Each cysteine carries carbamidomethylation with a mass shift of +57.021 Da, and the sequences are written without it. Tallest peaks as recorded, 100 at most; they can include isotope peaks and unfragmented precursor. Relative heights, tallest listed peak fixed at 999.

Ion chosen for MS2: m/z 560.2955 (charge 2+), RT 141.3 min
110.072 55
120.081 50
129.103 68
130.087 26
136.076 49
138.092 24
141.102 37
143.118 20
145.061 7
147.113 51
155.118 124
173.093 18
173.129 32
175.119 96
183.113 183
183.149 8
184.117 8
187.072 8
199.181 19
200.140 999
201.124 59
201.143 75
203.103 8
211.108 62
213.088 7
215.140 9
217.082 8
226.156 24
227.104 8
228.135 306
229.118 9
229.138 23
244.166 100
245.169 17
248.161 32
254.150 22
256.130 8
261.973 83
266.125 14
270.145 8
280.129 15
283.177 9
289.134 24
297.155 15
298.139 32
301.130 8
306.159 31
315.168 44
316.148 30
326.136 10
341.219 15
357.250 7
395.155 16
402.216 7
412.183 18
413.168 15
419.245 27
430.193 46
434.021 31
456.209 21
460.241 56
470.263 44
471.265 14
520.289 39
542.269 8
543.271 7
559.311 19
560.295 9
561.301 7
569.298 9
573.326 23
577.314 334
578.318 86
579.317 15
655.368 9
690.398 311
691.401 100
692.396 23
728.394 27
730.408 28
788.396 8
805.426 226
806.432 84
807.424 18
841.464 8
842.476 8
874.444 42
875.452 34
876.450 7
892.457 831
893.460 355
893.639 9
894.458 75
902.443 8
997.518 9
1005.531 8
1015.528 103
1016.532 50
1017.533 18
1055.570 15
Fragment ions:
175.12	y1
306.16	y2
419.25	y3
520.29	y4
577.31	y5
690.40	y6
805.43	y7
892.46	y8
228.14	b2
315.17	b3
430.19	b4
289.13	y2-NH3
402.22	y3-NH3
788.40	y7-NH3
874.44	y8-H2O
211.11	b2-NH3
297.16	b3-H2O
298.14	b3-NH3
412.18	b4-H2O
413.17	b4-NH3
200.14	a2
560.30	parent++
173.13	LS-CO internal
183.11	LS-H2O internal
201.12	LS internal
215.14	TI internal
229.12	DI internal
316.15	LSD internal
184.12	LS-H2O internal iso1
201.14	a2 iso1
229.14	b2 iso1
578.32	y5 iso1
579.32	y5 iso2
691.40	y6 iso1
806.43	y7 iso1
875.45	y8-H2O iso1
876.45	y8-H2O iso2
893.46	y8 iso1
894.46	y8 iso2
Likeliest peptide: NLSDIGTIMR (0.99)
Monoisotopic mass: 1118.5754 Da | Error: +0.9 ppm | Neutral mass: 1118.576 Da | Residues whose order the peaks leave open: N1-L2

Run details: The specimen is from Homo sapiens. Experimental condition: strain: HEK293T; material: cells; method: Q Exactive, data-dependent MS/MS. Proteins were subjected to digestion with trypsin. Fragment ions were generated by HCD.